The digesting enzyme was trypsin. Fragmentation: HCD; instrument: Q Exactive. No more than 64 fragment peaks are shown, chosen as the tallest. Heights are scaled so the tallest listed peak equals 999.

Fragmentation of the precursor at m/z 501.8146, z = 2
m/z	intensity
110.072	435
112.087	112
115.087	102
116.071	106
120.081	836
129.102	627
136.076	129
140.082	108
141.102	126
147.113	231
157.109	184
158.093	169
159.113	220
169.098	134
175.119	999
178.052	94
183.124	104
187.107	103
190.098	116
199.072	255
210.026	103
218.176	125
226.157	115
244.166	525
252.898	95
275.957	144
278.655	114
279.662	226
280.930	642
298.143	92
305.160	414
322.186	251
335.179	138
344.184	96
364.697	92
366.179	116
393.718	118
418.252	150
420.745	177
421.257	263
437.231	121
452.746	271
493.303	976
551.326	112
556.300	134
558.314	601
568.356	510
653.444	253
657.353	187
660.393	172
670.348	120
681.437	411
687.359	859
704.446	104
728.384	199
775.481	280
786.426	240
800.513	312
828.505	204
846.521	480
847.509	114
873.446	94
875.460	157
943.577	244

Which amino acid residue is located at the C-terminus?
Arginine, R.

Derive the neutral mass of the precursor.
Result 1001.615 Da; calc: (m/z − 1.00728) × 2.

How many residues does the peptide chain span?
9 residues long.

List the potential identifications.
RAAGLVIFR (99%)

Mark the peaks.
y1 = 175.119 | prec-NH3(2+) = 493.303 | Imm-F = 120.081 | b6 = 568.356 | y8 = 846.521 | y2-NH3 = 305.160 | b7 = 681.437 | a8 = 800.513 | y7 = 775.481 | a7 = 653.444 | y2 = 322.186 | b8 = 828.505 | y1-H2O = 157.109 | y1-NH3 = 158.093 | b6-NH3 = 551.326 | Imm-R-NH3 = 112.087 | y6 = 704.446

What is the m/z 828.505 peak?
m/z 828.505 is due to b8, that is, the first 8 residues (RAAGLVIF), charge 1+.

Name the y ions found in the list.
y1, y2, y6, y7 and y8.

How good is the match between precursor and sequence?
We calculate m/z 501.8140, so the error is +1.2 ppm.